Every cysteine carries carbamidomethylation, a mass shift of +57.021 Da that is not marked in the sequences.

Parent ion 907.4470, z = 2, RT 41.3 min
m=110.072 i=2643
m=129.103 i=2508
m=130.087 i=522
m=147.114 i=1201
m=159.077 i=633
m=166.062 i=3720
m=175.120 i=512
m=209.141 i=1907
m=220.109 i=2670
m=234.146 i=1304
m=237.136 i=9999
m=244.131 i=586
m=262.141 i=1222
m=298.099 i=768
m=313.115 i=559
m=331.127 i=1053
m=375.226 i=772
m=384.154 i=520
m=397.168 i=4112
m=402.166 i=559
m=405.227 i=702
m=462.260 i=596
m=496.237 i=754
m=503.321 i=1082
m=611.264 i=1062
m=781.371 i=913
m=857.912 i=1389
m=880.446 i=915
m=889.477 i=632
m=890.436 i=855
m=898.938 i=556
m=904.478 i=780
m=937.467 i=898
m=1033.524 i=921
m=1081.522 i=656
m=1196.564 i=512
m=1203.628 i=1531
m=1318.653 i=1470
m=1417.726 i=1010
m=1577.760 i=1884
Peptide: VHCVDGIEANTDKIDK
Estimated confidence: high
Elemental formula: C75H124N22O28S
Share of listed intensity explained: 73%
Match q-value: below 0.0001
Observed mass: 1812.879 Da
Stretches of unproven order: G6-I7, A9-D12
Peak assignments:
m=110.072 i=2643 imm. H
m=129.103 i=2508 y1-H2O
m=130.087 i=522 y1-NH3
m=147.114 i=1201 y1
m=159.077 i=633 ?
m=166.062 i=3720 ?
m=175.120 i=512 ?
m=209.141 i=1907 a2
m=220.109 i=2670 ?
m=234.146 i=1304 ?
m=237.136 i=9999 b2
m=244.131 i=586 y2-H2O
m=262.141 i=1222 y2
m=298.099 i=768 int(HC)
m=313.115 i=559 int(NTD-H2O)
m=331.127 i=1053 int(NTD)
m=375.226 i=772 y3
m=384.154 i=520 ?
m=397.168 i=4112 b3
m=402.166 i=559 int(ANTD)
m=405.227 i=702 ?
m=462.260 i=596 ?
m=496.237 i=754 b4
m=503.321 i=1082 y4
m=611.264 i=1062 b5
m=781.371 i=913 b7
m=857.912 i=1389 y15 2+
m=880.446 i=915 ?
m=889.477 i=632 ?
m=890.436 i=855 ?
m=898.938 i=556 precursor-NH3 2+
m=904.478 i=780 y8
m=937.467 i=898 ?
m=1033.524 i=921 y9
m=1081.522 i=656 ?
m=1196.564 i=512 ?
m=1203.628 i=1531 y11
m=1318.653 i=1470 y12
m=1417.726 i=1010 y13
m=1577.760 i=1884 y14

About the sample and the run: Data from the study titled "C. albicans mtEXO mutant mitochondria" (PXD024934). Taxonomy: Candida albicans. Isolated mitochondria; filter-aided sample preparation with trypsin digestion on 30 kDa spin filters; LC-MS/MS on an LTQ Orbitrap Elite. Proteolytic enzyme: trypsin. Peptides were fragmented with HCD and the spectra were recorded on LTQ Orbitrap Elite.